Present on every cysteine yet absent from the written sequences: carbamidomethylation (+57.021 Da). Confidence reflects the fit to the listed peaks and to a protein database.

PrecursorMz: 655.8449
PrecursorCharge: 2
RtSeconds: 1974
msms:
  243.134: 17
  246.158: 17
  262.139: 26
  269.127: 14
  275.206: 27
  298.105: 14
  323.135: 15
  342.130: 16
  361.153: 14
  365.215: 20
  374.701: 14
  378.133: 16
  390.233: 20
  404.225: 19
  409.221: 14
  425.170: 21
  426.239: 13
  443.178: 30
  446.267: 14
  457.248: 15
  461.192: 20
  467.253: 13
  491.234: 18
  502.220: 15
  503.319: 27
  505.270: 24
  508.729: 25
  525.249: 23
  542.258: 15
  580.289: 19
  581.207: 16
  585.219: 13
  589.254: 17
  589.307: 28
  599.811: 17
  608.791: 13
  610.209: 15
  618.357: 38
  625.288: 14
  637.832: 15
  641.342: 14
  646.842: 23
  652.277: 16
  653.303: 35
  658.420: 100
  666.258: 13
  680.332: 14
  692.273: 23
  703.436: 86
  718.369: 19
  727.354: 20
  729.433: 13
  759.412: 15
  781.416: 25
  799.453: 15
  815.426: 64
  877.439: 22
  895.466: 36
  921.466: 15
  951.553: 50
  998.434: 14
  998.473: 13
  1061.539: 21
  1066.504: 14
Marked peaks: 275.206 y2 | 390.233 y3 | 503.319 y4 | 703.436 y6 | 951.553 y8 | 461.192 b4 | 921.466 b8 | 342.130 b3-H2O | 443.178 b4-H2O | 646.842 p-H2O++
Putative peptide: ETETFSLIDKK (0.99)
Explained intensity: 22%
Backbone bonds with an ion: 6 of 10
Observed mass: 1309.675 Da
Residues the ladder does not order: E1-E3, S6-L7

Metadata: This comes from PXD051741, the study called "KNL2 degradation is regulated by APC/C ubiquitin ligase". Species sampled: Arabidopsis thaliana. GS-tagged KNL2 was affinity-purified on IgG magnetic beads from PSB-D cell extracts, separated by SDS-PAGE, and the gel lanes were sliced and digested in-gel with trypsin. Peptides were run on a C18 nanoLC coupled to a maXis plus UHR-QTOF with DDA and CID. Sample conditions: extract: IgG bead affinity purification, in-gel tryptic digest. Enzyme: trypsin. Measured on maXis.